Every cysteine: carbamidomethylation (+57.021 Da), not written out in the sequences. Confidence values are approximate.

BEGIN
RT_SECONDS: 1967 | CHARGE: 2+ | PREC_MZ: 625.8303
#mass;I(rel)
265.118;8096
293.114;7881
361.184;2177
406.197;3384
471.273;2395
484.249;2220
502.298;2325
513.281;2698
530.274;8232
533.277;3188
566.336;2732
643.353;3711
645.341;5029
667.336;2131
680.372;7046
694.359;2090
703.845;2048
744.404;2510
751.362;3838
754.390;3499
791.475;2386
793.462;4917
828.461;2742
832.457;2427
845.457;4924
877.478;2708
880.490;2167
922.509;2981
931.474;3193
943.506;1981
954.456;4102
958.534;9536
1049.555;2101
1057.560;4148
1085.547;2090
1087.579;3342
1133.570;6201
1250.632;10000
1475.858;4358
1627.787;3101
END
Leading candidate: YEITTIHNLF
Estimated confidence: very likely
Mods: none
Formula: C59H87N13O17
Mass error: +9.4 ppm
Protein: Heparin cofactor 2 (SERPIND1, P05546)
Protein positions: 193-202
Neutral mass: 1249.646 Da
Assigned peaks:
y4 530.274
y5 643.353
y6 744.404
y7 845.457
y8 958.534
y9 1087.579
b2 293.114
b3 406.197
b9 1085.547
b8-H2O 954.456
a2 265.118

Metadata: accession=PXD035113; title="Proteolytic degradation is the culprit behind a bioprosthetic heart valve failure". Sample organism: Homo sapiens. Digestion: trypsin. Instrument | maXis.